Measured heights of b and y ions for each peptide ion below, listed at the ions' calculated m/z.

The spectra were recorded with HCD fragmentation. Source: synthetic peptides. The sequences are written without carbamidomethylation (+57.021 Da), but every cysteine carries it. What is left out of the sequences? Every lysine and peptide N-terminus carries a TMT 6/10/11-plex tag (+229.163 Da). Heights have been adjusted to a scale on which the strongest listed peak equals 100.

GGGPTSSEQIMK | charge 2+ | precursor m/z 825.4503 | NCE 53
(287.192 : 55) [b1]
(344.213 : 61) [b2]
(376.276 : 41) [y1]
(401.235 : 100) [b3]
(498.287 : 7) [b4]
(507.316 : 22) [y2]
(599.335 : 29) [b5]
(620.400 : 5) [y3]
(686.367 : 24) [b6]
(773.399 : 15) [b7]
(902.442 : 14) [b8]
(1030.500 : 4) [b9]

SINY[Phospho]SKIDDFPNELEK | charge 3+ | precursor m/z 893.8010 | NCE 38
(317.202 : 34) [b1]
(376.276 : 75) [y1]
(430.286 : 19) [b2]
(479.774 : 7) [y6++]
(505.318 : 34) [y2]
(544.329 : 16) [b3]
(616.328 : 17) [b6++]
(618.402 : 31) [y3]
(672.870 : 15) [b7++]
(730.384 : 51) [b8++]
(747.445 : 17) [y4]
(787.897 : 100) [b9++]
(861.488 : 53) [y5]
(874.391 : 4) [b5]
(903.506 : 3) [y11++]
(909.958 : 3) [b11++]
(947.022 : 3) [y12++]
(958.541 : 55) [y6]
(966.979 : 5) [b12++]
(1031.500 : 6) [b13++]
(1088.042 : 2) [b14++]
(1105.609 : 41) [y7]
(1125.558 : 2) [y14++]
(1152.564 : 4) [b15++]
(1220.636 : 17) [y8]
(1231.649 : 2) [b6]
(1335.663 : 8) [y9]
(1448.747 : 4) [y10]
(1574.787 : 4) [b9]

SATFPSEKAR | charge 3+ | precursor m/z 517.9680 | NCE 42
(175.119 : 67) [y1]
(246.156 : 8) [y2]
(302.211 : 26) [y3++]
(317.202 : 29) [b1]
(366.732 : 4) [y4++]
(388.239 : 47) [b2]
(410.248 : 3) [y5++]
(458.774 : 38) [y6++]
(489.287 : 100) [b3]
(532.309 : 17) [y7++]
(582.832 : 11) [y8++]
(603.414 : 6) [y3]
(618.351 : 26) [y9++]
(636.355 : 50) [b4]
(653.874 : 14) [b8++]
(689.393 : 19) [b9++]
(732.457 : 2) [y4]
(819.489 : 8) [y5]
(916.541 : 38) [y6]
(949.483 : 4) [b7]
(1063.610 : 8) [y7]
(1164.657 : 5) [y8]
(1235.695 : 2) [y9]